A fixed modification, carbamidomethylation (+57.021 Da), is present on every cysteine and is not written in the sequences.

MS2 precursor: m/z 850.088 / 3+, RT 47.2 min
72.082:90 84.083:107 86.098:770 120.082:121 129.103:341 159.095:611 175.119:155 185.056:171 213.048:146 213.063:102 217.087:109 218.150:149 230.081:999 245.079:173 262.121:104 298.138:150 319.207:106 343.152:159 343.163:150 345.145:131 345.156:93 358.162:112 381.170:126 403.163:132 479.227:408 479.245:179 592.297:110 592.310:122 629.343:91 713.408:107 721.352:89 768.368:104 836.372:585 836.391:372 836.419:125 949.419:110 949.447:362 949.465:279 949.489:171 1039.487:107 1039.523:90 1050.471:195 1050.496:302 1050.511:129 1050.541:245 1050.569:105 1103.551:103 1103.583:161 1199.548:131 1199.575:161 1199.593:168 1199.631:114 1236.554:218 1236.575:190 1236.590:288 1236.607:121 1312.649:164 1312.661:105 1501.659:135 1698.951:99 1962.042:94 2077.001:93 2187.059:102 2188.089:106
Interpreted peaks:
ion	m/z
y2 +AK	218.15
y4 +CT	479.23
y5 +I	592.31
y6 +E	721.35
y7 +D	836.39
y8 +L	949.47
y9 +T	1050.51
y10 +W	1236.59
y18^2	1039.52
y19^2 +Q	1103.55
b2 +DN	230.08
b3 +I	343.16
b11	1199.59
b12 +I	1312.66
y1-18	129.10
y19-18	2188.09
b2-17	213.05
int. LDE	358.16
int. EIC	403.16
imm V	72.08
imm L/I	86.10
Leading candidate: DNIQDTVLKDGIWTLDEICTAK - firm, 99%
Modifications: only the fixed ones; Molecular formula: C110H178N28O39S; Calculated mass: 2547.2527 Da; Explained intensity: 42%; From protein: ABC transporter, substrate-binding protein (Cluster 2, ribose/xylose/arabinose/galactose) (SGL43_02051, A0ABM9GU71); Location: 338-359; Organism: Streptomyces globisporus; Residues whose order the peaks leave open: D1-N2, D5-G11, C19-T20, A21-K22

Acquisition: The biological material was derived from Streptomyces globisporus. The sample: material: mycelium; setting: rhizosphere isolate of wild medicinal plants; medium: ISP-4 broth; time: 3 days growth; extract: intracellular proteins, tryptic digest. Protease for the digest: trypsin. Instrument of acquisition: TripleTOF 5600.